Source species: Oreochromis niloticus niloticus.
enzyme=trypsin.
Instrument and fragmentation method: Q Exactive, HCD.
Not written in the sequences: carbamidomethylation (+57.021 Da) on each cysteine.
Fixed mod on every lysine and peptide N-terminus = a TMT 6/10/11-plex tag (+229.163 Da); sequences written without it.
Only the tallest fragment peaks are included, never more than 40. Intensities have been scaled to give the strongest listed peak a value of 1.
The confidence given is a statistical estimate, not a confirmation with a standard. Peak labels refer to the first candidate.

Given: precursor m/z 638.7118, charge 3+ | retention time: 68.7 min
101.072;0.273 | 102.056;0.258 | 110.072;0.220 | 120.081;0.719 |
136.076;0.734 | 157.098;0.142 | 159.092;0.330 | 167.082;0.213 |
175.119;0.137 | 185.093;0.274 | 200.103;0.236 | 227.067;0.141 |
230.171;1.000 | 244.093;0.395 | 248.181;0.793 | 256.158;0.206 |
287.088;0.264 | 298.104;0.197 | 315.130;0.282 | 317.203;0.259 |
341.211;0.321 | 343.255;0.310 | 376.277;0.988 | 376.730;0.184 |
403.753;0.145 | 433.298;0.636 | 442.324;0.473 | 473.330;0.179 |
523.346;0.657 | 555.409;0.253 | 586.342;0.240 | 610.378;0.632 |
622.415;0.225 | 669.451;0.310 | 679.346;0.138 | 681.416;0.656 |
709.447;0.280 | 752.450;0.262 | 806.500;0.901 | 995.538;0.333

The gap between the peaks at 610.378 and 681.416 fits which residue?
Gap of 71.038 observed, consistent with residue mass 71.037 for alanine (A).

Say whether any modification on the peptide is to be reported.
No modification to report.

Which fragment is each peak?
{"376.277": "y1", "523.346": "y2", "622.415": "y3", "709.447": "y4", "806.500": "y5", "403.753": "y5++", "317.203": "b1", "610.378": "b4", "681.416": "b5", "752.450": "b6", "995.538": "b8", "315.130": "internal AQD", "101.072": "immonium Q", "120.081": "immonium F", "230.171": "tag ion"}

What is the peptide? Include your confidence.
SPPVAAQDLPSVFK
Chance of being right: 0.99

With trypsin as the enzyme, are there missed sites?
No missed cleavages.

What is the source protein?
Src kinase-associated phosphoprotein 2 (SKAP2, I3J4C6), residues 90 to 103.

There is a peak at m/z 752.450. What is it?
The peak at m/z 752.450 is the ion b6, which here means the first 6 residues (SPPVAA), charge 1+.